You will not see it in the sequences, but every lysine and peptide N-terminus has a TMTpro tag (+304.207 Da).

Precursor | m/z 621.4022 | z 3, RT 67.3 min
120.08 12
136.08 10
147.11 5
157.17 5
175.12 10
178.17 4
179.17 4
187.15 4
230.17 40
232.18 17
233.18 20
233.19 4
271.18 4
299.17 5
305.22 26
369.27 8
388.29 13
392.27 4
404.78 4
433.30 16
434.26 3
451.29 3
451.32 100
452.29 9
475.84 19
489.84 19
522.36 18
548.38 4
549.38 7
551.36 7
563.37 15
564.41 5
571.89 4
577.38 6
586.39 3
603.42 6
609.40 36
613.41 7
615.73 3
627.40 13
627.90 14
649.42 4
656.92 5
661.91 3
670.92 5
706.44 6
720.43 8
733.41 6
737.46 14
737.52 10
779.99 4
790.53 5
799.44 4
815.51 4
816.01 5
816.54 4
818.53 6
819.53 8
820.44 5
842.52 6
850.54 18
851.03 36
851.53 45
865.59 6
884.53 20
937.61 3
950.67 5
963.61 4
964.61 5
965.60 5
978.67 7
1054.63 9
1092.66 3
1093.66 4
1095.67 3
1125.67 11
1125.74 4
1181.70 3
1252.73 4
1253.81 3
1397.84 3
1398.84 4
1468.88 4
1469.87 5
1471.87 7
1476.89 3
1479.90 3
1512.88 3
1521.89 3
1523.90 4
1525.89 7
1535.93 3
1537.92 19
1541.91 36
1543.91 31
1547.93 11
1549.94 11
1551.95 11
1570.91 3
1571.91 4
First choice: KAGIFQSAK (almost certain)
Modifications: only the fixed ones; Calculated mass: 1861.1607 Da; Precursor error: +12.9 ppm; Share of listed intensity explained: 40%; Cleavages seen: 8 of 8; Protein match: Cytochrome c oxidase subunit 6C (Cox6c, Q9CPQ1); Protein positions: 68-76; Species: Mus musculus
Labelled peaks: 451.32 [y1] | 609.40 [y3] | 305.22 [whole tag] | 884.53 [y5] | 489.84 [b4++] | 522.36 [y2] | 433.30 [b3++] | 563.37 [b5++] | 627.90 [b6++ 13C] | 737.46 [y4] | 627.40 [b6++] | 120.08 [F immonium] | 1125.67 [y8] | 737.52 [b1] | 1054.63 [y7] | 369.27 [b1++] | 720.43 [y4-NH3] | 978.67 [b4] | 865.59 [b3] | 706.44 [b8++] | 670.92 [b7++] | 950.67 [a4] | 404.78 [b2++] | 1125.74 [b5] | 661.91 [b7-H2O++] | 615.73 [parent-NH3+++] | 1253.81 [b6]

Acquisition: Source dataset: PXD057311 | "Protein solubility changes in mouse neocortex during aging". The sample was obtained from Mus musculus. Recorded for this sample: run type: fraction series; material: neocortex; fraction: basic pH fraction 42. Protease used: trypsin. Fragmentation was carried out by HCD, with Orbitrap Exploris 480 as the instrument.